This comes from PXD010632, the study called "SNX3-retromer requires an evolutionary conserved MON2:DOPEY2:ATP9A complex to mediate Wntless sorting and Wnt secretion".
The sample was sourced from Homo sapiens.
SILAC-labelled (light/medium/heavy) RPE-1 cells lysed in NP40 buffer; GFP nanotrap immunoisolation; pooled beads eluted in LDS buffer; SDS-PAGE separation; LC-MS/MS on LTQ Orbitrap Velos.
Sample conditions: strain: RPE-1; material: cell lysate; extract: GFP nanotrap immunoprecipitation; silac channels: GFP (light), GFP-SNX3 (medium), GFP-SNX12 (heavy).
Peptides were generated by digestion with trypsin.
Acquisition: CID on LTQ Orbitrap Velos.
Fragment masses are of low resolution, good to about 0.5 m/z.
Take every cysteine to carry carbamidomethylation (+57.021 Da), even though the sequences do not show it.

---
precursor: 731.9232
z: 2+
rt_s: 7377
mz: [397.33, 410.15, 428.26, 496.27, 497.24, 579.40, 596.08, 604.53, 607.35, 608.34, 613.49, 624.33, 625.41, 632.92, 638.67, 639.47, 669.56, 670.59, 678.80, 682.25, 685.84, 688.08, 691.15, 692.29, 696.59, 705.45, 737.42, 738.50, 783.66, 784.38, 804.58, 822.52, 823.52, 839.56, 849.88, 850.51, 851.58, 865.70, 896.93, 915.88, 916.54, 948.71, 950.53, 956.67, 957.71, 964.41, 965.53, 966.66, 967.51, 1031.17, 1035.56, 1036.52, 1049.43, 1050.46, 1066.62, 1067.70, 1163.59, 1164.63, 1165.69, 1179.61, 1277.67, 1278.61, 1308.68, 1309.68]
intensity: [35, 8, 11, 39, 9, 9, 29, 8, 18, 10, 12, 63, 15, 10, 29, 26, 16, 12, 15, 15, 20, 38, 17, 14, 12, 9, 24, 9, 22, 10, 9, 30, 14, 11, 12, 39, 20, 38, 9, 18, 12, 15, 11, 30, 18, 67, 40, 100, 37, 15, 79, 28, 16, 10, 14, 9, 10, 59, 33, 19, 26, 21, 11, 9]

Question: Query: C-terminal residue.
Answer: Residue: lysine (K).

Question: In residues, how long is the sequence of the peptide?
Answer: Length: 13 residues.

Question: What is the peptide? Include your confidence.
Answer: GQLEANLLQVLEK(+8.01) (confidence 99%)

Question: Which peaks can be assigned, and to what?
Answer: [(397.33, "y(3)"), (410.15, "b(4)-H2O"), (428.26, "b(4)"), (496.27, "y(4)"), (497.24, "y(4) isotope"), (607.35, "y(5)-NH3"), (624.33, "y(5)"), (625.41, "y(5) isotope"), (737.42, "y(6)"), (738.50, "y(6) isotope"), (839.56, "b(8)"), (850.51, "y(7)"), (851.58, "y(7) isotope"), (950.53, "b(9)-NH3"), (964.41, "y(8)"), (965.53, "y(8) isotope"), (1035.56, "y(9)"), (1036.52, "y(9) isotope"), (1049.43, "b(10)-NH3"), (1050.46, "b(10)-NH3 isotope"), (1066.62, "b(10)"), (1067.70, "b(10) isotope"), (1164.63, "y(10)"), (1165.69, "y(10) isotope"), (1179.61, "b(11)"), (1277.67, "y(11)"), (1278.61, "y(11) isotope"), (1308.68, "b(12)"), (1309.68, "b(12) isotope")]

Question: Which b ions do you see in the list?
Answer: b4, b8, b10, b11 and b12.

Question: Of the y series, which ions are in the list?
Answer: y3, y4, y5, y6, y7, y8, y9, y10 and y11.

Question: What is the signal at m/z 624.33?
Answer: Peak m/z 624.33 -> y(5): the last 5 residues (QVLEK), charge 1+.

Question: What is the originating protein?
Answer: Keratin, type II cytoskeletal 80 (KRT80, Q6KB66), residues 151 to 163.